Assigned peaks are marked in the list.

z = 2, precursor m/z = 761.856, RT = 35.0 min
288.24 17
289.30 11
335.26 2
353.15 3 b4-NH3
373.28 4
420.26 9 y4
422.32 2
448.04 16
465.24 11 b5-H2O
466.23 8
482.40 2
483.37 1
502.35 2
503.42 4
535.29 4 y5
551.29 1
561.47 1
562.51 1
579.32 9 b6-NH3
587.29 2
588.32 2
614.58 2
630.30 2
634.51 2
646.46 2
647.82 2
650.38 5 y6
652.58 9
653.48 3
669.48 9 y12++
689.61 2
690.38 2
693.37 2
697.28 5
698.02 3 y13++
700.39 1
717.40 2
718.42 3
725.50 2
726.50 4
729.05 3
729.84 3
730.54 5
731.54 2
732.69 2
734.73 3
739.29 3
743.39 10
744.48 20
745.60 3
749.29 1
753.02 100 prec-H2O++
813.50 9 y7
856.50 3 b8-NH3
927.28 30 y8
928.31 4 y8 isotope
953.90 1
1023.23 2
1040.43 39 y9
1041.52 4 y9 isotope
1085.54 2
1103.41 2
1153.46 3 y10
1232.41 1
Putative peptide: QGPSIINYDDESGK
Conf.: 99%
Elemental formula: C64H99N17O26
Theoretical neutral mass: 1521.6947 Da
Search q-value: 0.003
Organism: Homo sapiens
Observed mass: 1521.697 Da
Residues whose order the peaks leave open: P3-S4, E11-K14

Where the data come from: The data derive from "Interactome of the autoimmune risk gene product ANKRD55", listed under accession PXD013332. Origin (species): Homo sapiens. Sample details: strain: HEK293; material: cells; genotype: overexpression of FLAG-ANKRD55 isoform 001; extract: total protein extract, FLAG immunoprecipitate; method: nanoLC-MS/MS, LTQ Orbitrap XL, DDA CID. The digestion used trypsin. The technique used to fragment the peptides was CID. Fragment m/z values are accurate only to about 0.5.